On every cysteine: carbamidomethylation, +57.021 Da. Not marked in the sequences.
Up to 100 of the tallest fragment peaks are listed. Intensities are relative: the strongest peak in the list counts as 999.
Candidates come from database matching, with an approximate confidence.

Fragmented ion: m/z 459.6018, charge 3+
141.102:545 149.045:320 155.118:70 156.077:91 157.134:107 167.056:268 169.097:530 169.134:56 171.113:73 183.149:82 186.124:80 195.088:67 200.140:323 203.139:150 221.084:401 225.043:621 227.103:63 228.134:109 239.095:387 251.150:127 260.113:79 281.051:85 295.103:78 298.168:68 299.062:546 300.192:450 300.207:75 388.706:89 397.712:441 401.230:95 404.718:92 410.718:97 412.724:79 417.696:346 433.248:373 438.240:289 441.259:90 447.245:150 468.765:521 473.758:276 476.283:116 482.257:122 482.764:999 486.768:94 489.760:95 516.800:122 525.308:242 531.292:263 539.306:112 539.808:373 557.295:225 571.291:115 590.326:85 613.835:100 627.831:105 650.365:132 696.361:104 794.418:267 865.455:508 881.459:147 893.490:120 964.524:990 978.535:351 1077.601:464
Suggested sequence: VGKVEHGSVALPAI
Probability: 0.90
Molecular formula: C62H105N17O18
Calculated monoisotopic mass: 1375.7823 Da
Precursor error: +0.9 ppm
Species: Mus musculus
Stretches of unproven order: V1-H6, G7-S8, A13-I14
Annotated peaks: 203.14 [y2], 300.19 [y3], 388.71 [b8-H2O++], 397.71 [b8++], 438.24 [b9-H2O++], 447.25 [b9++], 473.76 [b10-H2O++], 482.76 [b10++], 539.31 [b11++], 650.37 [b6], 794.42 [b8], 893.49 [b9], 964.52 [b10], 1077.60 [b11]

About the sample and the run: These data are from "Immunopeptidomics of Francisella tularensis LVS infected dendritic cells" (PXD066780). The peptides were analyzed without enzymatic digestion. MS instrument: Q Exactive.